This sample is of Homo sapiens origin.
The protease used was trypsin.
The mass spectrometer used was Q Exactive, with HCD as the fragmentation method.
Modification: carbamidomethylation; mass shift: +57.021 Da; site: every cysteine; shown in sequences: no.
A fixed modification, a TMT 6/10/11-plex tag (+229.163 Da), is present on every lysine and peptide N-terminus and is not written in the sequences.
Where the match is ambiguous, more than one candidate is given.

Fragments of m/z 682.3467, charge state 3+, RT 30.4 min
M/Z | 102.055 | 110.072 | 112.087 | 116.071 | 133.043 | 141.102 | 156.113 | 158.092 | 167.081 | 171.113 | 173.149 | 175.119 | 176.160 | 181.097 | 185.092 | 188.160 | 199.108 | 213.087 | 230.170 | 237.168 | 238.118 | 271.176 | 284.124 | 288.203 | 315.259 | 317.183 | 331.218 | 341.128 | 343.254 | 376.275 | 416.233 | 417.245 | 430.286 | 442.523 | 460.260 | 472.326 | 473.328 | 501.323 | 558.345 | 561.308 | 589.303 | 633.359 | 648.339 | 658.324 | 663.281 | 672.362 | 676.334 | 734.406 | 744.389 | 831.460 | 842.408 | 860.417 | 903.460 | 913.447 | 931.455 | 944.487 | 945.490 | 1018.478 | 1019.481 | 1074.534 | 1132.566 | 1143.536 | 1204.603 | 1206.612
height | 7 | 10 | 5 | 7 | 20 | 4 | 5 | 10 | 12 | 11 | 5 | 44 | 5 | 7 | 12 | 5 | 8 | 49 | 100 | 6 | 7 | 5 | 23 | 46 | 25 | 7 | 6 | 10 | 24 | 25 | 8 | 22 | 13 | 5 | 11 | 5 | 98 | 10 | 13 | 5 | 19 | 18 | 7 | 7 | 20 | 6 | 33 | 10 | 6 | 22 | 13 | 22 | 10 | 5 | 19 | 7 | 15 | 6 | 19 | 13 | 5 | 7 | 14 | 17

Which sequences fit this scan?
TEESPSAPDAPTCPK
P(correct): 99%
Other candidates: n/a

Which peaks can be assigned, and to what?
- y1+, 376.28
- y2+, 473.33
- y2++, 237.17
- y3+, 633.36
- y3++, 317.18
- y4+, 734.41
- y5+, 831.46
- y5++, 416.23
- b1+, 331.22
- b2+, 460.26
- b3+, 589.30
- b4+, 676.33
- b6+, 860.42
- b7+, 931.46
- b9+, 1143.54
- b4-H2O+, 658.32
- b6-H2O+, 842.41
- b7-H2O+, 913.45
- a3+, 561.31
- a4+, 648.34
- a7+, 903.46
- internal-APD, 284.12
- imm(E), 102.06
- imm(C(cam)), 133.04
- whole tag, 230.17